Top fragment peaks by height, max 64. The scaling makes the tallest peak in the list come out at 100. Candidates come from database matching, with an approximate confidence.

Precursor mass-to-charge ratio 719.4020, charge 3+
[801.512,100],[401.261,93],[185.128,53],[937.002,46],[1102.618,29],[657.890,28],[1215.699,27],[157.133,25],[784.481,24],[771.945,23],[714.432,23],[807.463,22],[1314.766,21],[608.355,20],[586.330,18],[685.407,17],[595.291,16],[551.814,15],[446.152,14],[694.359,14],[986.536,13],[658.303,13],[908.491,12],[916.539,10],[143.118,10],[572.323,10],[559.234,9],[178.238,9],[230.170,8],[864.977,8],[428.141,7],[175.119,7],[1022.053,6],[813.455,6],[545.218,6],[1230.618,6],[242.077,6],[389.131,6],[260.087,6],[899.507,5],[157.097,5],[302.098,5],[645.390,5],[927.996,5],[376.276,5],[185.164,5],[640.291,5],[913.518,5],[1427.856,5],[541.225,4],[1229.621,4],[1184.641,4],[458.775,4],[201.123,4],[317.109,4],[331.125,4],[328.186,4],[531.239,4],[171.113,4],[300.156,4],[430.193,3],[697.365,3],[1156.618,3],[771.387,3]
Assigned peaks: 175.12 is y1+ +R; 801.51 is y5+; 401.26 is y5++; 916.54 is y6+ +D; 458.78 is y6++; 1102.62 is y7+ +W; 551.81 is y7++; 1215.70 is y8+ +I; 608.36 is y8++; 1314.77 is y9+ +V; 657.89 is y9++; 1427.86 is y10+ +I; 714.43 is y10++; 771.95 is y11++ +D; 807.46 is y12++ +A; 864.98 is y13++ +D; 908.49 is y14++ +S; 937.00 is y15++ +G; 986.54 is y16++ +V; 1022.05 is y17++ +A; 185.13 is b2+ +IA; 784.48 is y5-NH3+; 899.51 is y6-NH3+; 928.00 is y15-H2O++; 157.13 is a2+; 143.12 is internal AV-CO; 157.10 is internal VG; 171.11 is internal AV; 242.08 is internal GSD-H2O; 260.09 is internal GSD; 300.16 is internal ADI; 302.10 is internal DAD; 328.19 is internal DIV; 331.13 is internal GSDA; 389.13 is internal SDAD; 230.17 is tag ion
ID: IAVGSDADIVIWDPK(tmt)ATR
Match confidence: confident
Formula: C94[13C]4H159N24[15N]O29 | Error: +0.1 ppm | Matched intensity: 77% | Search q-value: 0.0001 | Protein: Dihydropyrimidinase (DPYS, I4DDA6) | Location: 395-412 | Taxon: Felis catus | Neutral mass: 2155.184 Da | Stretches of unproven order: P14-T17

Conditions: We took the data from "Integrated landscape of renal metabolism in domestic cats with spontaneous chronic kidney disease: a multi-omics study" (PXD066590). The sample derives from Felis catus. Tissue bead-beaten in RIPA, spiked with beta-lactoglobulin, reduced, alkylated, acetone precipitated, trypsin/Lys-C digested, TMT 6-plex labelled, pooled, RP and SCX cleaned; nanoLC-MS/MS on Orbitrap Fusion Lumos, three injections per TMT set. Sample details: material: kidney medulla. The protein sample was treated with trypsin for digestion. Instrument for these spectra: Orbitrap Fusion Lumos.